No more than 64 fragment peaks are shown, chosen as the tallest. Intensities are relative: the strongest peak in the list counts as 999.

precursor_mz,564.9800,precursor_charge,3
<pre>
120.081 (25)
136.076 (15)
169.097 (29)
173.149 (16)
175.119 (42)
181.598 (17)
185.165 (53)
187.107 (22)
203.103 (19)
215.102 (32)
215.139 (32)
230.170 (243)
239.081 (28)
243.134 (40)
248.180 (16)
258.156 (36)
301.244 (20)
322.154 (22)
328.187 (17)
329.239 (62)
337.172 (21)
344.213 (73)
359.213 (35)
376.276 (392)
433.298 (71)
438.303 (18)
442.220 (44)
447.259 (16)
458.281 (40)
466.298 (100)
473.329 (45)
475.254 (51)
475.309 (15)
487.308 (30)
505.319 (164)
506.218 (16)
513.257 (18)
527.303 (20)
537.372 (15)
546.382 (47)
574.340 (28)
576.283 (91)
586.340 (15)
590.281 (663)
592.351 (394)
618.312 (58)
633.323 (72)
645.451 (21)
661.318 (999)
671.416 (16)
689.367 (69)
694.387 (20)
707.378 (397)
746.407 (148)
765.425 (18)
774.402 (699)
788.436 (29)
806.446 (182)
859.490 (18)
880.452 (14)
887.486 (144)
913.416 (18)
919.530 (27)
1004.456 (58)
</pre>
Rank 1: [TMT6plex]-NMDAIIVDSEK[TMT6plex]
Estimated confidence: 0.99
Mods: a TMT 6/10/11-plex tag on the N-terminus and a TMT 6/10/11-plex tag on K11
Elemental formula: C67[13C]8H127N15[15N]2O24S
Calculated mass: 1691.9170 Da
Error: +0.7 ppm
Explained intensity: 79%
Backbone bonds with an ion: 10 of 10
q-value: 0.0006
Stretches of unproven order: none
Peak labels:
y1+	376.276
y2+	505.319
y3+	592.351
y4+	707.378
y5+	806.446
y6+	919.530
b1+	344.213
b2+	475.254
b3+	590.281
b4+	661.318
b5+	774.402
b6+	887.486
y2-H2O+	487.308
y3-H2O+	574.340
y4-H2O+	689.367
y5-H2O+	788.436
a2+	447.259
a4+	633.323
a5+	746.407
a6+	859.490
int(VD-CO)	187.107
int(VD)	215.102
int(IVD)	328.187
whole tag	230.170

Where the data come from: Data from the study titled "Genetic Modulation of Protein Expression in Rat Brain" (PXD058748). Species: Rattus norvegicus. Sample conditions: material: whole brain. Enzyme: trypsin. Instrument = Orbitrap Fusion; fragmentation = HCD.